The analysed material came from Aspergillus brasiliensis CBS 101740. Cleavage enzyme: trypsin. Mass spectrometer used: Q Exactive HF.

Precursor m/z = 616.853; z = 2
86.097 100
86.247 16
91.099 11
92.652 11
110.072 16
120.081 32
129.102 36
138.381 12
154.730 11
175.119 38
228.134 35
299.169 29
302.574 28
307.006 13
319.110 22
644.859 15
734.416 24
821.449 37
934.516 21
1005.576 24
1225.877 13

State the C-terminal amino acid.
R, that is, arginine.

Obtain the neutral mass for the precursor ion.
1231.691 Da, which is the difference m/z − 1.00728 multiplied by 2.

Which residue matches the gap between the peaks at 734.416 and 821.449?
The spacing comes out at 87.033. That corresponds to serine (S), residue mass 87.032.

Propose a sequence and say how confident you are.
1. INALSPFTLTR 0.99

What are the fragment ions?
86.097 is imm L/I, 175.119 is y1, 821.449 is y7, 228.134 is b2, 120.081 is imm F, 299.169 is b3, 1005.576 is y9, 734.416 is y6

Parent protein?
Uncharacterized protein (ASPBRDRAFT_162311, A0A1L9U6D2), residues 113 to 123.